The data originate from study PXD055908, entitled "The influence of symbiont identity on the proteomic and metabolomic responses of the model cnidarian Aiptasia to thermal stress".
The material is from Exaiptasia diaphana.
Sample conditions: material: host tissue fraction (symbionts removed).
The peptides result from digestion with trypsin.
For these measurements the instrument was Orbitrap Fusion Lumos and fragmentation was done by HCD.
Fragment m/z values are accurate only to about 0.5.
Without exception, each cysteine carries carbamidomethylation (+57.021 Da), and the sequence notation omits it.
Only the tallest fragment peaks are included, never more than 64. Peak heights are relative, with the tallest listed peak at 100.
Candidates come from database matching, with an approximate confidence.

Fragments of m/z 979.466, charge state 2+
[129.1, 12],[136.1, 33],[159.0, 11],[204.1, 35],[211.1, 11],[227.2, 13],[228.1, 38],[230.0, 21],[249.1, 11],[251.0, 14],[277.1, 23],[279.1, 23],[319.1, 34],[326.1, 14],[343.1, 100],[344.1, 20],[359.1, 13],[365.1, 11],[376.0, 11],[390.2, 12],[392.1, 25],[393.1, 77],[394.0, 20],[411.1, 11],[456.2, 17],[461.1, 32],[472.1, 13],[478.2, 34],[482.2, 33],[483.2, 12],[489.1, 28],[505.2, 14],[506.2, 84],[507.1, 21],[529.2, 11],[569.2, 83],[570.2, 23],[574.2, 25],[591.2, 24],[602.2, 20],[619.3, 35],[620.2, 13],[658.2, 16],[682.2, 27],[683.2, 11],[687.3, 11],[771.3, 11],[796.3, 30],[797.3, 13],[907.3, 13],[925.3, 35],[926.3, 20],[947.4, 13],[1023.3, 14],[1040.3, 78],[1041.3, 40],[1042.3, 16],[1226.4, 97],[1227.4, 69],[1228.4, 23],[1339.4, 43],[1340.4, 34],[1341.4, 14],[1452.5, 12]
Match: INDYLLWDENLSYDGK - confident, 99%
Explained intensity: 70% | Cleavages seen: 13 of 15 | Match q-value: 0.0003 | Protein's organism: Exaiptasia diaphana | Measured neutral mass: 1956.917 Da
Annotated peaks:
[129.1, 12] "y1-H2O",[136.1, 33] "imm(Y)",[159.0, 11] "imm(W)",[204.1, 35] "y2",[211.1, 11] "b2-NH3",[227.2, 13] "?",[228.1, 38] "b2",[230.0, 21] "?",[249.1, 11] "?",[251.0, 14] "?",[277.1, 23] "?",[279.1, 23] "?",[319.1, 34] "y3",[326.1, 14] "b3-NH3",[343.1, 100] "b3",[344.1, 20] "?",[359.1, 13] "?",[365.1, 11] "?",[376.0, 11] "?",[390.2, 12] "?",[392.1, 25] "?",[393.1, 77] "?",[394.0, 20] "?",[411.1, 11] "?",[456.2, 17] "?",[461.1, 32] "?",[472.1, 13] "?",[478.2, 34] "a4",[482.2, 33] "y4",[483.2, 12] "y4 M+1",[489.1, 28] "b4-NH3",[505.2, 14] "?",[506.2, 84] "b4",[507.1, 21] "b4 M+1",[529.2, 11] "?",[569.2, 83] "y5",[570.2, 23] "y5 M+1",[574.2, 25] "?",[591.2, 24] "a5",[602.2, 20] "b5-NH3",[619.3, 35] "b5",[620.2, 13] "b5 M+1",[658.2, 16] "?",[682.2, 27] "y6",[683.2, 11] "y6 M+1",[687.3, 11] "?",[771.3, 11] "?",[796.3, 30] "y7",[797.3, 13] "y7 M+1",[907.3, 13] "?",[925.3, 35] "y8",[926.3, 20] "y8 M+1",[947.4, 13] "?",[1023.3, 14] "y9-NH3",[1040.3, 78] "y9",[1041.3, 40] "y9 M+1",[1042.3, 16] "?",[1226.4, 97] "y10",[1227.4, 69] "y10 M+1",[1228.4, 23] "?",[1339.4, 43] "y11",[1340.4, 34] "y11 M+1",[1341.4, 14] "?",[1452.5, 12] "y12"